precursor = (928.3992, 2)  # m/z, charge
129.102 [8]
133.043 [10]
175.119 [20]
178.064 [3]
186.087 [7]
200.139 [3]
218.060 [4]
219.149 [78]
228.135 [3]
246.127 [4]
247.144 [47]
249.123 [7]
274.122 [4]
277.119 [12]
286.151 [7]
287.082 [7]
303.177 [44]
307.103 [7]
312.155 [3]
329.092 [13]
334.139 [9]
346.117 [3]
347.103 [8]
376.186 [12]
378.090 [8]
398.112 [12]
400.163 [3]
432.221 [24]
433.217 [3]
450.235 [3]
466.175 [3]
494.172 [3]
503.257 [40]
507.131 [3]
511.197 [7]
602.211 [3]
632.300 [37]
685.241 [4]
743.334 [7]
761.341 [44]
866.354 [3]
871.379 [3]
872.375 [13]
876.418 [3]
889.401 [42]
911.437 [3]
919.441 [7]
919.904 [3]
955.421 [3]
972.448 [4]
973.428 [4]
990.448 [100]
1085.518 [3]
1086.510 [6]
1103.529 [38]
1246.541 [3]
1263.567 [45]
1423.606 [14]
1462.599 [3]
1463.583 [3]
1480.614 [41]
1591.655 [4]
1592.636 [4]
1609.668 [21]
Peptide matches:
- VFEGC(+57.02)C(+57.02)LTQEEAEQR 99%
Mods: carbamidomethylation on C5 and carbamidomethylation on C6; Elemental formula: C75H118N22O29S2; Bonds covered: 13 of 14; Protein match: Uncharacterized protein (NEMVEDRAFT_v1g234118, A7RKI8); Protein's organism: Nematostella vectensis; Measured neutral mass: 1854.784 Da; Order taken from the database: V1-F2
Interpreted peaks:
990.448,y8
219.149,a2
247.144,b2
1263.567,y10
761.341,y6
303.177,y2
889.401,y7
1480.614,y12
503.257,y4
1103.529,y9
632.300,y5
432.221,y3
1609.668,y13
175.119,y1
1423.606,y11
872.375,y7-NH3
329.092,internal-EGC(+57.02)-H2O
376.186,b3
277.119,internal-FE
133.043,imm. C(cam)
334.139,internal-FEG
347.103,internal-EGC(+57.02)
378.090,internal-GC(+57.02)C(+57.02)
249.123,internal-FE-CO
743.334,y6-H2O
286.151,y2-NH3
1086.510,y9-NH3
1592.636,y13-NH3
1591.655,y13-H2O
246.127,internal-C(+57.02)L-CO
973.428,y8-NH3
274.122,internal-C(+57.02)L
218.060,internal-GC(+57.02)
494.172,internal-FEGC(+57.02)
1246.541,y10-NH3
1463.583,y12-NH3
866.354,b7
1462.599,y12-H2O
1085.518,y9-H2O
507.131,internal-EGC(+57.02)C(+57.02)

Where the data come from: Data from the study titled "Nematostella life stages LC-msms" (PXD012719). The sample was prepared from Nematostella vectensis. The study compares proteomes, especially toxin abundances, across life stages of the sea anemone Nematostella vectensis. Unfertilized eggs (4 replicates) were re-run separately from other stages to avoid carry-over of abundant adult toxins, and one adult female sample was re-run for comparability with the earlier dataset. Enzyme used for proteolysis: trypsin. Precursors were fragmented using HCD; instrument: Q Exactive.